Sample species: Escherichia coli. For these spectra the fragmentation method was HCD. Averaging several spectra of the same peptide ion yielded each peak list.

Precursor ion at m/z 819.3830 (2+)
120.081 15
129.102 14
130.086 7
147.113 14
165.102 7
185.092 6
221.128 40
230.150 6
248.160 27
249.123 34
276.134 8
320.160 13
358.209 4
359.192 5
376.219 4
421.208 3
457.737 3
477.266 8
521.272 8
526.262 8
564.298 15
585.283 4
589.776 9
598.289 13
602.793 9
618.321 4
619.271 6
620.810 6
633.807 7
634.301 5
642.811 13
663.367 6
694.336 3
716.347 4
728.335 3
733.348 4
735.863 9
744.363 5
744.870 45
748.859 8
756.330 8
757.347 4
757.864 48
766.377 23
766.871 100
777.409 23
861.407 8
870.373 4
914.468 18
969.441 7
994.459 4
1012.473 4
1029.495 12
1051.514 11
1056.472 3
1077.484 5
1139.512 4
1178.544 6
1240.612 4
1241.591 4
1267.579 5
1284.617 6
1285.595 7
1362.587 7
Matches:
- TFATM(cam)DHNVSTQTK (prob. 99%)
PTMs: carbamidomethylation on M5 | Theoretical neutral mass: 1636.7515 Da | Explained intensity: 37% | Bond coverage: 12 of 13 | Residues the ladder does not order: T1-F2
Assignments: 120.081 -> immonium F, 129.102 -> y1-H2O, 130.086 -> y1-NH3, 147.113 -> y1, 221.128 -> a2, 230.150 -> y2-H2O, 248.160 -> y2, 249.123 -> b2, 320.160 -> b3, 358.209 -> y3-H2O, 359.192 -> y3-NH3, 376.219 -> y3, 421.208 -> b4, 457.737 -> y8(2+), 477.266 -> y4, 564.298 -> y5, 663.367 -> y6, 777.409 -> y7, 914.468 -> y8, 1012.473 -> y9-NH3, 1029.495 -> y9